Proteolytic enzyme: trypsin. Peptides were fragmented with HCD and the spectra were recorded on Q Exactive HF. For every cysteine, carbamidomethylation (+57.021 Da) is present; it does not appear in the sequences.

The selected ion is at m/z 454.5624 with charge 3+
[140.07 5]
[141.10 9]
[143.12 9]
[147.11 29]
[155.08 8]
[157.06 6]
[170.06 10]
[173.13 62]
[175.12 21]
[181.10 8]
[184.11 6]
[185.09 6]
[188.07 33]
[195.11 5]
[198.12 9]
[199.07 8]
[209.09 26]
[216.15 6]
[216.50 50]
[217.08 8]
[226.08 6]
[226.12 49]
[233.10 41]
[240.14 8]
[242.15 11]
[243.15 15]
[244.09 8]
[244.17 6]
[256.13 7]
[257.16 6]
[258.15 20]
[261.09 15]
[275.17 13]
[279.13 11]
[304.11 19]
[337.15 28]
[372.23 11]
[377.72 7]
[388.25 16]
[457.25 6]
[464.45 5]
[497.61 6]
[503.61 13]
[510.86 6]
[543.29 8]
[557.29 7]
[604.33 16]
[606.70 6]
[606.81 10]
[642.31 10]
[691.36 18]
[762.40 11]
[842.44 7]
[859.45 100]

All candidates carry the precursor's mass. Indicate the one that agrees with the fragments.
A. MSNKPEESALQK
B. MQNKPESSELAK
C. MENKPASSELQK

Choice C, MENKPASSELQK. Matched b and y ion counts: 3 for A, 1 for B and 8 for C.

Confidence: 0.99
Fragment assignments: 859.45 y8; 233.10 a2; 147.11 y1; 258.15 y2-NH3; 691.36 y6; 388.25 y3; 604.33 y5; 261.09 b2; 275.17 y2; 762.40 y7; 606.81 y11-H2O 2+; 257.16 y2-H2O